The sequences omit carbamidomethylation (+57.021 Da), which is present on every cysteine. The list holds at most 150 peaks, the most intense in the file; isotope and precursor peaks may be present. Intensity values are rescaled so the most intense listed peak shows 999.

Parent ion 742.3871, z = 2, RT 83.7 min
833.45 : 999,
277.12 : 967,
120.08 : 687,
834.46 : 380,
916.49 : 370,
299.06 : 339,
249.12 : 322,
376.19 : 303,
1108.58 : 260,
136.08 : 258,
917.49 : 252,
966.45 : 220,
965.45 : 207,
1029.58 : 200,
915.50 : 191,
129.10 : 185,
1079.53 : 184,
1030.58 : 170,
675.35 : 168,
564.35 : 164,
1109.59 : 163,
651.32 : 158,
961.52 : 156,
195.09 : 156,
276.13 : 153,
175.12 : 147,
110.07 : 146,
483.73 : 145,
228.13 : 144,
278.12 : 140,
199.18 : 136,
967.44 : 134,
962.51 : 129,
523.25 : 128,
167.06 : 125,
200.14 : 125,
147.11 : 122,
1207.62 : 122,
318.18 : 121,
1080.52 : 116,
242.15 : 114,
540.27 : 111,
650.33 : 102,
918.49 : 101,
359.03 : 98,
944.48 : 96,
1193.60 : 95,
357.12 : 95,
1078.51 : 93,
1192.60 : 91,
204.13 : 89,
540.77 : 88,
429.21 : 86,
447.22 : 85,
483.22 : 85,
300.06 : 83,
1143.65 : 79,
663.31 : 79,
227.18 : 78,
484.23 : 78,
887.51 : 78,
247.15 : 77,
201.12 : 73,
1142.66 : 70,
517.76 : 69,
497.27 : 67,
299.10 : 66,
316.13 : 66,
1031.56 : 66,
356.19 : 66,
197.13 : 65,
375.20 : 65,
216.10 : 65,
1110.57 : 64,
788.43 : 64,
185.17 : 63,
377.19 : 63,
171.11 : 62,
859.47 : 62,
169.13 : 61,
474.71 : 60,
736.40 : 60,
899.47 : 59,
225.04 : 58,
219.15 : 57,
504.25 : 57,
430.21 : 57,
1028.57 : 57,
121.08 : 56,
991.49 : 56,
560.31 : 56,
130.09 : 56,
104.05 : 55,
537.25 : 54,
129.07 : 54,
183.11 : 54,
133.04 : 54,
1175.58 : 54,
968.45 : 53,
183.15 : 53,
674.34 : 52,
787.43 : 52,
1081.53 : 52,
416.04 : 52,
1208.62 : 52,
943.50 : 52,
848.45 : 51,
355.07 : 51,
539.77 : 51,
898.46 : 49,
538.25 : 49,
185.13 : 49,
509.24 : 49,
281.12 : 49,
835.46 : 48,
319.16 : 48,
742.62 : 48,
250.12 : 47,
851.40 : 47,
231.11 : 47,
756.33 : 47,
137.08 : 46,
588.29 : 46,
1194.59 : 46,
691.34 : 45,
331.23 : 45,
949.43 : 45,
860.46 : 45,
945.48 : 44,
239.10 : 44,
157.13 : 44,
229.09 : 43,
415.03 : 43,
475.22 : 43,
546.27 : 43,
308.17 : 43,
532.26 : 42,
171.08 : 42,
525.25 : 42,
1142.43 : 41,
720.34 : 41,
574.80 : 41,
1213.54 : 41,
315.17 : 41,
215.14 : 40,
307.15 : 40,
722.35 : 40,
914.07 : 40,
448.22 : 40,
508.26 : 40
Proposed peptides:
1) FEVFQPGDYIIR - confident, 99%
Modifications: none; Elemental formula: C71H102N16O19; Theoretical neutral mass: 1482.7507 Da; Precursor error: +6.0 ppm; Matched intensity: 37%; Cleavages seen: 7 of 11; Observed mass: 1482.760 Da
Fragment matches:
120.08 imm(F)
121.08 imm(F) M+1
136.08 imm(Y)
137.08 imm(Y) M+1
175.12 y1
249.12 a2
250.12 a2 M+1
277.12 b2
278.12 b2 M+1
375.20 internal-VFQ
376.19 b3
377.19 b3 M+1
430.21 internal-FQPG
523.25 b4
564.35 y4
651.32 b5
736.40 y6
833.45 y7
834.46 y7 M+1
835.46 y7 M+2
943.50 y8-H2O
944.48 y8-NH3
945.48 y8-NH3 M+1
961.52 y8
962.51 y8 M+1
1108.58 y9
1109.59 y9 M+1

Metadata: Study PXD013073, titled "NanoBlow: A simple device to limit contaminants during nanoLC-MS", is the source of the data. Material from Mus musculus was analysed. The study tests a simple gas-curtain device (NanoBlow) that keeps contaminant ions out of the mass spectrometer inlet during nanoLC-MS. A mouse brain tryptic digest was injected repeatedly at two peptide loads to follow contaminant build-up and peptide identifications over many injections. The sample: material: brain tryptic digest; dose: 100 ng peptide injected. The proteins had been digested by trypsin. Spectra were recorded on Q Exactive using HCD fragmentation.